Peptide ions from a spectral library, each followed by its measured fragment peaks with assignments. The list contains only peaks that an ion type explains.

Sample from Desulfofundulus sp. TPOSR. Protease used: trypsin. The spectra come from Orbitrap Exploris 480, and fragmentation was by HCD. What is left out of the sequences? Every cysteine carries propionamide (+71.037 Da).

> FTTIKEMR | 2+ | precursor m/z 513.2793
112.09 = 16 = R-NH3 immonium / 120.08 = 36 = F immonium / 175.12 = 100 = y1
221.13 = 26 = a2 / 231.11 = 13 = b2-H2O / 306.16 = 20 = y2
332.16 = 16 = b3-H2O / 389.22 = 28 = y6²⁺ / 435.21 = 13 = y3
439.75 = 32 = y7²⁺ / 563.30 = 51 = y4 / 676.38 = 30 = y5
760.40 = 21 = y6-NH3 / 777.43 = 62 = y6 / 878.48 = 19 = y7
Conf.: 99%

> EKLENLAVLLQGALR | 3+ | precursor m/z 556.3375
175.12 = 14 = y1 / 199.18 = 9 = int. LL-CO / 227.18 = 12 = int. LL
416.26 = 76 = y4 / 527.29 = 23 = y5-NH3 / 544.32 = 100 = y5
657.41 = 85 = y6 / 727.40 = 17 = b6 / 770.49 = 53 = y7
780.44 = 11 = b7-H2O / 781.41 = 15 = b7-NH3 / 798.44 = 31 = b7
869.56 = 24 = y8 / 879.50 = 16 = b8-H2O / 897.51 = 46 = b8
Conf.: 99%

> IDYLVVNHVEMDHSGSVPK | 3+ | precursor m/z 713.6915
110.07 = 19 = H immonium / 129.10 = 22 = y1-H2O / 136.08 = 100 = Y immonium
147.11 = 14 = y1 / 201.12 = 29 = a2 / 226.16 = 18 = y2-H2O
229.12 = 59 = b2 / 244.17 = 93 = y2 / 249.16 = 20 = int. YL-CO
277.16 = 19 = int. YL / 279.10 = 15 = int. DY / 392.18 = 82 = b3
450.25 = 12 = int. VVNH / 491.25 = 17 = int. DYLV / 505.27 = 13 = b4
574.32 = 20 = y6 / 661.81 = 24 = y12²⁺ / 711.39 = 18 = y7
718.84 = 40 = y13²⁺ / 768.37 = 48 = y14²⁺ / 809.40 = 11 = y15-NH3²⁺
817.91 = 74 = y15²⁺ / 826.41 = 14 = y8 / 874.45 = 39 = y16²⁺
955.98 = 43 = y17²⁺ / 1013.49 = 58 = y18²⁺ / 1086.49 = 32 = y10
1185.56 = 23 = y11
Conf.: 99%

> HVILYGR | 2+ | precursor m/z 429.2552
110.07 = 55 = H immonium / 112.09 = 2 = R-NH3 immonium / 136.08 = 2 = Y immonium
158.09 = 2 = y1-NH3 / 175.12 = 6 = y1 / 209.14 = 62 = a2
215.12 = 2 = y2-NH3 / 227.18 = 2 = int. IL / 232.14 = 1 = y2
237.14 = 33 = b2 / 332.21 = 8 = b3-H2O / 350.22 = 4 = b3
378.18 = 7 = y3-NH3 / 395.21 = 6 = y3 / 463.31 = 2 = b4
491.26 = 2 = y4-NH3 / 508.29 = 19 = y4 / 604.35 = 2 = y5-NH3
621.37 = 100 = y5 / 720.44 = 44 = y6
Conf.: 99%

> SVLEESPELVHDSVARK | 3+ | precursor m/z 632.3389
129.10 = 24 = y1-H2O / 159.11 = 100 = a2 / 187.11 = 58 = b2
215.14 = 22 = int. LE-CO / 243.13 = 23 = int. LE / 300.19 = 16 = b3
560.36 = 12 = y5 / 625.85 = 59 = y11²⁺ / 669.37 = 36 = y12²⁺
669.87 = 39 = y12²⁺ isotope / 675.38 = 15 = y6 / 724.88 = 16 = y13-H2O²⁺
725.38 = 20 = y13-NH3²⁺ / 733.88 = 51 = y13²⁺ / 789.40 = 25 = y14-H2O²⁺
789.90 = 34 = y14-NH3²⁺ / 798.41 = 51 = y14²⁺ / 812.44 = 44 = y7
854.95 = 58 = y15²⁺ / 855.45 = 69 = y15²⁺ isotope / 911.51 = 24 = y8
1250.69 = 13 = y11
Conf.: 99%